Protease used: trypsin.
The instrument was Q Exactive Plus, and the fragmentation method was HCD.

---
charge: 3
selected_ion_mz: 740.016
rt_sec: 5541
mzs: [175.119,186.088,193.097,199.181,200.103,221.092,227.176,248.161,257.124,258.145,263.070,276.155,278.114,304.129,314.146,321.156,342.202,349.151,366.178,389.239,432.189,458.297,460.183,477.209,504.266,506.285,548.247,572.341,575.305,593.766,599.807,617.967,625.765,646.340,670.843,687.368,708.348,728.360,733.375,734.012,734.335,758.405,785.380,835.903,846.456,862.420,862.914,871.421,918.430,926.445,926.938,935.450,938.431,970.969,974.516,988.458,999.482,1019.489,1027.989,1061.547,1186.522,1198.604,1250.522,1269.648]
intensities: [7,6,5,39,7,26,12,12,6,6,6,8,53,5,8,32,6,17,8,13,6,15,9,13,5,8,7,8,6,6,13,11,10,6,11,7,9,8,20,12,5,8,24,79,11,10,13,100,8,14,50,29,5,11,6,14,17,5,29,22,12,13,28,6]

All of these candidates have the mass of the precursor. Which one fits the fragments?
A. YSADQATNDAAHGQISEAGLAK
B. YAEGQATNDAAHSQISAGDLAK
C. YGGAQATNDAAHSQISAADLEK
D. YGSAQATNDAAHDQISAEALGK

C, namely YGGAQATNDAAHSQISAADLEK.

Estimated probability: 0.99
Labelled peaks: {"871.421": "y17 2+", "835.903": "y16 2+", "278.114": "b3", "926.938": "y18-NH3 2+", "321.156": "a4", "1027.989": "y21 2+", "935.450": "y18 2+", "221.092": "b2", "785.380": "y15 2+", "1061.547": "y10", "733.375": "y7", "999.482": "y20 2+", "349.151": "b4", "926.445": "y18-H2O 2+", "862.914": "y17-NH3 2+", "477.209": "b5", "1198.604": "y11", "599.807": "y11 2+", "389.239": "y3", "734.012": "p-H2O 3+", "670.843": "y13 2+", "846.456": "y8", "970.969": "y19 2+", "862.420": "y17-H2O 2+", "460.183": "b5-NH3", "314.146": "internal GGAQ", "728.360": "y14 2+", "276.155": "y2", "200.103": "internal AQ", "548.247": "b6", "258.145": "y2-H2O", "974.516": "y9", "1269.648": "y12", "575.305": "y5", "646.340": "y6", "186.088": "internal GGA", "257.124": "internal GAQ", "193.097": "a2", "734.335": "p-NH3 3+", "504.266": "y4"}